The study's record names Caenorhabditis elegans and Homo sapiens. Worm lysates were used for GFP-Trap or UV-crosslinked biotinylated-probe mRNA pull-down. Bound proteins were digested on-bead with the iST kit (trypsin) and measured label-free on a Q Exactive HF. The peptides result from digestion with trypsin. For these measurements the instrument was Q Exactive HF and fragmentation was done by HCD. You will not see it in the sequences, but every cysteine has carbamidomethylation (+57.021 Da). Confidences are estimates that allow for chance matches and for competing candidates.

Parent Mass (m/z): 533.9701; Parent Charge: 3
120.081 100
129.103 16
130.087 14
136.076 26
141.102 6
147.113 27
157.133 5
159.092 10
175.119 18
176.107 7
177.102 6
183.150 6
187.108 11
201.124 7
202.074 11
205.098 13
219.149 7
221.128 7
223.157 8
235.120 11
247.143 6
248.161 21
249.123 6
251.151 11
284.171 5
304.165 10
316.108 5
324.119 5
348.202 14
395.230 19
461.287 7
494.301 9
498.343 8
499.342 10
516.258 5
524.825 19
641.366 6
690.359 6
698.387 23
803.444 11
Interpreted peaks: 147.113: y1; 248.161: y2; 395.230: y3; 494.301: y4; 641.366: y5; 698.387: y6; 348.202: b3; 461.287: b4; 803.444: b7; 129.103: y1-H2O; 130.087: y1-NH3; 183.150: a2; 177.102: internal GF-CO; 205.098: internal GF; 219.149: internal FV-CO; 221.128: internal FT-CO; 223.157: internal HI-CO; 235.120: internal PH; 247.143: internal FV; 249.123: internal FT; 251.151: internal HI; 304.165: internal VGF; 690.359: internal PHIVEN; 120.081: F immonium
Proposed sequence: LPHIVENVGFVFTK
Match confidence: confident
Alternatives: none
PTMs: none | Molecular formula: C77H118N18O19 | Precursor error: +4.0 ppm | Share of listed intensity explained: 70% | Backbone bonds with an ion: 9 of 13 | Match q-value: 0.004 | Taxon: Caenorhabditis elegans | Precursor neutral mass: 1598.888 Da